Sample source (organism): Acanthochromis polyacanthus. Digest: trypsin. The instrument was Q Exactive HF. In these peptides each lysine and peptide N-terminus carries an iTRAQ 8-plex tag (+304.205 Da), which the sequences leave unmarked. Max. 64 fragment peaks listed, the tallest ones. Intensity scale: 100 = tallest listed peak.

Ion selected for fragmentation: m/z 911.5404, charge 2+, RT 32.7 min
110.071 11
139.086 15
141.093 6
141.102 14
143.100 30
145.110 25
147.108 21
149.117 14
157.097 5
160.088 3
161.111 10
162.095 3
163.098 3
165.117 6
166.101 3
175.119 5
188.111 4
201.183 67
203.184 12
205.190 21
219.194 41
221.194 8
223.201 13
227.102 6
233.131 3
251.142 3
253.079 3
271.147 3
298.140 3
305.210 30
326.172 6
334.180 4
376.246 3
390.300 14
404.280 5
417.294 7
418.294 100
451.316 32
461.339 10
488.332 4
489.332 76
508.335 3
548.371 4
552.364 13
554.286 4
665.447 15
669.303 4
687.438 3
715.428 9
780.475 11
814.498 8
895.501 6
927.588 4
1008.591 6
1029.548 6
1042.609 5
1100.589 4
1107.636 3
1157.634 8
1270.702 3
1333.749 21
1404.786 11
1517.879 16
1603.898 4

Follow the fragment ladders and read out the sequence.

Precursor m/z 911.5404 at 2+ works out to 1821.066 Da neutral mass.

For the y series, read from the C-terminus and start from water plus a proton (19.018):
y1 451.316: +432.298 = K(+304.21)
y2 552.364: +101.048 = T
y3 665.447: +113.083 = L/I
y4 780.475: +115.028 = D
y5 895.501: +115.026 = D
y6 1008.591: +113.090 = L/I
y 1333.749: +325.158 = a gap, not read here
y 1404.786: +71.037 = A
The gap from the last y ion to the whole peptide (MH+) is 417.29, which corresponds to L/I with the terminal +304.21

b series | from N-terminus | start H+ (1.007):
b1 418.294: +417.287 = L/I with the terminal +304.21
b2 489.332: +71.038 = A
b4 715.428: +226.096 = perhaps E + P (order unknown)
b5 814.498: +99.070 = V
b6 927.588: +113.090 = L/I
b7 1042.609: +115.021 = D
b8 1157.634: +115.025 = D
b9 1270.702: +113.068 = L/I
Difference between MH+ less water and the last b ion: 533.36 = perhaps K(+304.21) + T (order unknown)

Result: LA<226.096>VLDDLTK, incomplete where a mass is shown. Read L as L or I.

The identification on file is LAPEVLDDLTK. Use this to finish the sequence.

226.096 Da is PE, whose residues add up to 226.095.
The whole peptide comes to 1821.071 Da, against 1821.066 measured.

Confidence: 0.99
Fragment assignments: 451.316 (y1), 552.364 (y2), 665.447 (y3), 780.475 (y4), 895.501 (y5), 1008.591 (y6), 1333.749 (y9), 1404.786 (y10), 418.294 (b1), 489.332 (b2), 715.428 (b4), 814.498 (b5), 927.588 (b6), 1042.609 (b7), 1157.634 (b8), 1270.702 (b9), 390.300 (a1), 461.339 (a2), 687.438 (a4), 227.102 (internal PE), 298.140 (internal APE), 326.172 (internal PEV), 669.303 (internal PEVLDD), 305.210 (tag ion)